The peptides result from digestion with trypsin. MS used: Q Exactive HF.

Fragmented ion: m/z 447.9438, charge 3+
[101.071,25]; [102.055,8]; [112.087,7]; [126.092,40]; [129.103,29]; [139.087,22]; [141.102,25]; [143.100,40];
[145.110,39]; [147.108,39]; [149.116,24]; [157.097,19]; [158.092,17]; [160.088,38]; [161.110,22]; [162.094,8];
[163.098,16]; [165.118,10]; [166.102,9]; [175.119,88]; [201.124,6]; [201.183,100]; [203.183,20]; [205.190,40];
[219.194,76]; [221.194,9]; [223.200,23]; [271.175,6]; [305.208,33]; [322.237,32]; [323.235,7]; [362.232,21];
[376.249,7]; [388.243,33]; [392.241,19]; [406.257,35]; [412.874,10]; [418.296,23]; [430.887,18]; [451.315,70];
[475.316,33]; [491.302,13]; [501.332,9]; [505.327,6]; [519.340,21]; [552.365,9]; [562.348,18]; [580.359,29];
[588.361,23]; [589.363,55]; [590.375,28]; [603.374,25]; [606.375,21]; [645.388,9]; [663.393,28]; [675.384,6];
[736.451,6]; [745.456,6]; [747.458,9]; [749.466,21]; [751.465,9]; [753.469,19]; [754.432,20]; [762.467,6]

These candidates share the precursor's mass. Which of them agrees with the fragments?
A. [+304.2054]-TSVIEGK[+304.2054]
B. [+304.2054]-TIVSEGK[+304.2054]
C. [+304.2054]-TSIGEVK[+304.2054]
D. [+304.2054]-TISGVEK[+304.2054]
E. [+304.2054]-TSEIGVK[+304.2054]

D
b and y ions matched to peaks: 2 for A, 3 for B, 5 for C, 8 for D and 2 for E.

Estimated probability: 0.99
Assigned peaks:
102.055  Imm-E
406.257  b1+
451.315  y1+
501.332  b2-H2O+
519.340  b2+
562.348  y2-H2O+
580.359  y2+
588.361  b3-H2O+
606.375  b3+
645.388  b4-H2O+
663.393  b4+
736.451  y4+
762.467  b5+